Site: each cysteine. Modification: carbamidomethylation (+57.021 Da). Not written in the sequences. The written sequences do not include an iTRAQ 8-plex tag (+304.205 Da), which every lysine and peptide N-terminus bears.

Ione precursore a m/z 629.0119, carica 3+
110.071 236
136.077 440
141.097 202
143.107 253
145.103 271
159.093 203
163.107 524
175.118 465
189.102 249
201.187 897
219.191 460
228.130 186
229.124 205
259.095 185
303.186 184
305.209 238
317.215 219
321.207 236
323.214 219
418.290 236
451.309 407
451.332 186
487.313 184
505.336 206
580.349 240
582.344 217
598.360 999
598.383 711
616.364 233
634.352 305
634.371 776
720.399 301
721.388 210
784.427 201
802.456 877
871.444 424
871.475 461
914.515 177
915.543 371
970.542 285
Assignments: {"y1": 175.118, "y2": 303.186, "y5": 598.360, "y7": 784.427, "y8": 871.475, "y9": 970.542, "b1": 418.290, "b2": 505.336, "b3": 634.371, "b5": 802.456, "b6": 915.543, "b2-H2O": 487.313, "b3-H2O": 616.364, "whole tag": 305.209}
Hits:
1. LSEPALVSADPVVQR (prob. 99%)
Molecular formula: C76[13C]7H141N22[15N]O26
Explained intensity: 41%
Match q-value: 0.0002
Precursor neutral mass: 1884.014 Da
Residues the ladder does not order: P4-A5, A9-D10, P11-V13

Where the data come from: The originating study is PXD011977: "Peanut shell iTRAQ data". Biological source: Arachis hypogaea. The sample: run type: fraction series; material: shell; extract: high-pH reversed-phase peptide fraction; itraq channels: mixed treatment conditions. The proteins were cleaved with trypsin. The spectra were recorded on TripleTOF 5600.